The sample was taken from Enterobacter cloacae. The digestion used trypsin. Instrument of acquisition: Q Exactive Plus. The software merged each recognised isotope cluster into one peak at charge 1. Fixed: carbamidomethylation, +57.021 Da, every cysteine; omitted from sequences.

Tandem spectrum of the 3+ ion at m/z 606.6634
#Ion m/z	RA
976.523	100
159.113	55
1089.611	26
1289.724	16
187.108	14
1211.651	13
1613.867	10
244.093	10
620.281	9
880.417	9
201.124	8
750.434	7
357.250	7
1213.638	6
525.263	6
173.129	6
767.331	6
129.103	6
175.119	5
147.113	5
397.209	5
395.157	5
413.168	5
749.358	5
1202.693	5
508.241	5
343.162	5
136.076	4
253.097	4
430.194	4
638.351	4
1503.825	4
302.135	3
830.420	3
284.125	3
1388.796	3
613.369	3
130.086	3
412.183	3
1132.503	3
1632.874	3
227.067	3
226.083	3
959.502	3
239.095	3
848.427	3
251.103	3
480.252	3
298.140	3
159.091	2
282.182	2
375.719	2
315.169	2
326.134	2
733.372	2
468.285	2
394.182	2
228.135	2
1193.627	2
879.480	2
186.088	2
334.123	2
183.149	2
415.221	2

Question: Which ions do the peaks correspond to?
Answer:
| m/z | ion |
|---|---|
| 976.52 | y(8) |
| 159.11 | a(2) |
| 1089.61 | y(9) |
| 1289.72 | y(11) |
| 187.11 | b(2) |
| 1613.87 | y(14)-18 |
| 244.09 | internal QD |
| 620.28 | internal PEHQQ |
| 201.12 | internal SL |
| 750.43 | y(6) |
| 357.25 | y(3) |
| 173.13 | internal SL-28 |
| 129.10 | y(1)-18 |
| 147.11 | y(1) |
| 413.17 | b(4)-17 |
| 1202.69 | y(10) |
| 343.16 | internal VQD |
| 430.19 | b(4) |
| 1503.83 | y(13) |
| 302.14 | internal DVS |
| 284.13 | internal DVS-18 |
| 1388.80 | y(12) |
| 613.37 | y(5) |
| 130.09 | y(1)-17 |
| 412.18 | b(4)-18 |
| 959.50 | y(8)-17 |
| 480.25 | y(8)-17^2 |
| 298.14 | b(3)-17 |
| 375.72 | y(6)^2 |
| 315.17 | b(3) |
| 468.29 | y(4)-17 |
| 394.18 | internal HQQ |
| 228.14 | internal VQ |
| 879.48 | y(7) |
| 415.22 | internal DVSL |

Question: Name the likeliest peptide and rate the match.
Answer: {"SVQDVSLLPEHQQPLK": 0.99}

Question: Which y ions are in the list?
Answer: y1, y3, y5, y6, y7, y8, y9, y10, y11, y12 and y13.

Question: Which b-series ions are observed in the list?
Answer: b2, b3 and b4.

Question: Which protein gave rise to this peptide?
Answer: Transcriptional regulatory protein BtsR (yehT, A0A7H8UEY3), residues 120 to 135.

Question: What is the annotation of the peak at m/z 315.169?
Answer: m/z 315.169 = b(3); the first 3 residues (SVQ), charge 1+.